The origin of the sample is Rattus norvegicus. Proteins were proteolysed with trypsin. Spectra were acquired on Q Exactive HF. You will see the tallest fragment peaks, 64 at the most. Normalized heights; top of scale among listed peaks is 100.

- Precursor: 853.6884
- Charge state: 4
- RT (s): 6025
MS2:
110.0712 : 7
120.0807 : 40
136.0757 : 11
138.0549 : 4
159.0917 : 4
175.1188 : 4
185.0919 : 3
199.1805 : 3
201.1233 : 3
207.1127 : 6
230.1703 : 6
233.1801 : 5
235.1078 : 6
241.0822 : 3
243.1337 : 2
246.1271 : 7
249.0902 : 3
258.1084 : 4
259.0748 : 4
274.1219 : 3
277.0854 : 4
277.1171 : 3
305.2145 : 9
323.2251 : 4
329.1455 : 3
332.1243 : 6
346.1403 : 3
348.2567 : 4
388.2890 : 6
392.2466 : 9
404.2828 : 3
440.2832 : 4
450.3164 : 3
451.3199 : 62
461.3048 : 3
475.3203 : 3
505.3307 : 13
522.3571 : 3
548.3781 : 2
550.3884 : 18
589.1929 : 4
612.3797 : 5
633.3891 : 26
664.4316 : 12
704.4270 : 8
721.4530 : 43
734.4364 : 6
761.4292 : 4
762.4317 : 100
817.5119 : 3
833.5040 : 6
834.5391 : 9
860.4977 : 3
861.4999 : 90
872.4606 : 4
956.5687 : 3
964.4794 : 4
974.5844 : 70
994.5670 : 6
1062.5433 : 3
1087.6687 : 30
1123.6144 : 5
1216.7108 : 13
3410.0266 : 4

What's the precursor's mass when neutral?
3410.724 Da, the result of (m/z minus 1.00728) times 4.

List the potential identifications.
[TMTpro]-SIQEVLIEM[Oxidation]TDGGVDFSFEC[Carbamidomethyl]IGNVK[TMTpro]
Assignment confidence: 99%

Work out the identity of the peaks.
imm F 120.0807
internal FS-28 207.1127
internal FS 235.1078
internal IE 243.1337
internal C[Carbamidomethyl]I-28 246.1271
internal M[Oxidation]T 249.0902
internal QE 258.1084
internal EM[Oxidation]-18 259.0748
internal C[Carbamidomethyl]I 274.1219
internal EM[Oxidation] 277.0854
internal FE 277.1171
whole tag 305.2145
internal DGGV 329.1455
b(1) 392.2466
y(1) 451.3199
b(2) 505.3307
y(2) 550.3884
b(3) 633.3891
y(3) 664.4316
y(4)-17 704.4270
y(4) 721.4530
a(4) 734.4364
b(4) 762.4317
y(5)-17 817.5119
a(5) 833.5040
y(5) 834.5391
b(5) 861.4999
b(6)-18 956.5687
b(6) 974.5844
y(6) 994.5670
b(7) 1087.6687
y(7) 1123.6144
b(8) 1216.7108

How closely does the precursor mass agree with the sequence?
The theoretical m/z is 853.6881, which gives an error of +0.3 ppm.